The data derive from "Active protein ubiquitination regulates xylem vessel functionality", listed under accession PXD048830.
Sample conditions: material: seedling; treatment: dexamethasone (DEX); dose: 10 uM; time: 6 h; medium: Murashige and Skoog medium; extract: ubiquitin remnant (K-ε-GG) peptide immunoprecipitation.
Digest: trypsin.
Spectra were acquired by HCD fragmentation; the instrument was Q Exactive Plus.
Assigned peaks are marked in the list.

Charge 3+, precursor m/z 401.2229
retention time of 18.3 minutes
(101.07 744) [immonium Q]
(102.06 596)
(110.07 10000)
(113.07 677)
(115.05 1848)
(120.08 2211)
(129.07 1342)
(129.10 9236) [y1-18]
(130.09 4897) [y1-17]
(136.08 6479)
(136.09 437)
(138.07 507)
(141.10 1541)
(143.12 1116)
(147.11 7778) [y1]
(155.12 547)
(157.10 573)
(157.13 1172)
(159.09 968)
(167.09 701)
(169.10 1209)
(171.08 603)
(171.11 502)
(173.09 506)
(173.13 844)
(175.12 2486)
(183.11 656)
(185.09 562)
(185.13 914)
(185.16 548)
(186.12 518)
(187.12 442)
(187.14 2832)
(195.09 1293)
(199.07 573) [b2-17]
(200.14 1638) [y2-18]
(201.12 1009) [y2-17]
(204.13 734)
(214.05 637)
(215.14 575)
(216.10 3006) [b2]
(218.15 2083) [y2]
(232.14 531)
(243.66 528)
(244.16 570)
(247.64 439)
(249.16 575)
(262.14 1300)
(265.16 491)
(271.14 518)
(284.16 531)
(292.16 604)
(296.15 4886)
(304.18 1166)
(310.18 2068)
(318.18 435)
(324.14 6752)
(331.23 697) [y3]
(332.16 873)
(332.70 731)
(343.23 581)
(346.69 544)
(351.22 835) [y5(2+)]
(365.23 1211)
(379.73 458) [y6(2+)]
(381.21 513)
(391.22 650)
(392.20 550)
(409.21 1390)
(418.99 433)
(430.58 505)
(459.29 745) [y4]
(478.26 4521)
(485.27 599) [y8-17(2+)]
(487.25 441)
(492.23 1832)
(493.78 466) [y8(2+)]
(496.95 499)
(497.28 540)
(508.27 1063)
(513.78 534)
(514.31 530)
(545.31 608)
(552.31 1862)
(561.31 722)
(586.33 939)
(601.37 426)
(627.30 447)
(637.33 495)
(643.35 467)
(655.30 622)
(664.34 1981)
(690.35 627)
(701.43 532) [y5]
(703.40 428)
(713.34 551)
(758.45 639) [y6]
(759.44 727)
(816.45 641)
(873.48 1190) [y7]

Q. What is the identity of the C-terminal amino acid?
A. Lysine, symbol K.

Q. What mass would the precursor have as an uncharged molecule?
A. Result 1200.647 Da; calc: (m/z − 1.00728) × 3.

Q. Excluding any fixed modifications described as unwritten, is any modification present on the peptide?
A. Yes, namely a diglycine remnant of ubiquitin on K6.

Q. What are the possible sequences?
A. TNIDGK[GG]QIAK
P(correct): 0.99